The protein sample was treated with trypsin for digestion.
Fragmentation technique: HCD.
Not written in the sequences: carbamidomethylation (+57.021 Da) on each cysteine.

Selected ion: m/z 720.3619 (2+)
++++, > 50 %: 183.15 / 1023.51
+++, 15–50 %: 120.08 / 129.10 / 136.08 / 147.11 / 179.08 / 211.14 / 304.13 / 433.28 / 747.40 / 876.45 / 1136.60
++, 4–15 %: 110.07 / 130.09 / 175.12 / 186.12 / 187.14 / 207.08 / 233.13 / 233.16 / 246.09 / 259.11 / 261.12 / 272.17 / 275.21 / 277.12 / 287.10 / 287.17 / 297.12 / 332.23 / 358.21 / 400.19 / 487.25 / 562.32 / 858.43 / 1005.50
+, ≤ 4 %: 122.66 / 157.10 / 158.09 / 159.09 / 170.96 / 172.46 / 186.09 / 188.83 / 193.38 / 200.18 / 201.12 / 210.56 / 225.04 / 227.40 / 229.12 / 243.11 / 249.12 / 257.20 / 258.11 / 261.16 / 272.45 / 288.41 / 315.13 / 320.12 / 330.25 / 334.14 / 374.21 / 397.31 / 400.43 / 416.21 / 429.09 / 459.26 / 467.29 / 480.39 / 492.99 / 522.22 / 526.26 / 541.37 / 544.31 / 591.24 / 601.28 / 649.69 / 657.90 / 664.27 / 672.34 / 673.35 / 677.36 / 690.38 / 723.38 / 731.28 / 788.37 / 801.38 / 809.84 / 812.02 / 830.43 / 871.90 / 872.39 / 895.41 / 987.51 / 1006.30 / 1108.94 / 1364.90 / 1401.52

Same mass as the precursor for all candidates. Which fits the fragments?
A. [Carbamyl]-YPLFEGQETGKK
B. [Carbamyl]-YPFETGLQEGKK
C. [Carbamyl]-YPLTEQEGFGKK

A, peptide [Carbamyl]-YPLFEGQETGKK. Matched b and y ions stand at 12 for A, 6 for B and 7 for C.

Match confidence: confident, 99%
Fragment ions: immonium F = 120.08, y1-H2O = 129.10, y1-NH3 = 130.09, immonium Y = 136.08, y1 = 147.11, internal GQ-CO = 158.09, a1 = 179.08, internal PL-CO = 183.15, internal GQ = 186.09, internal GK = 186.12, b1 = 207.08, internal PL = 211.14, internal LF-CO = 233.16, internal FE-CO = 249.12, y2-H2O = 257.20, internal QE = 258.11, internal FE-H2O = 259.11, internal LF = 261.16, y2 = 275.21, internal FE = 277.12, internal TGK = 287.17, internal EGQ-H2O = 297.12, b2 = 304.13, internal EGQ = 315.13, y3 = 332.23, internal FEG = 334.14, internal PLF = 358.21, internal ETGK = 416.21, y4 = 433.28, internal PLFE = 487.25, y5-H2O = 544.31, y5 = 562.32, internal PLFEGQ = 672.34, y6-NH3 = 673.35, y6 = 690.38, y7 = 747.40, y8-H2O = 858.43, y8 = 876.45, y9-H2O = 1005.50, y9 = 1023.51, y10 = 1136.60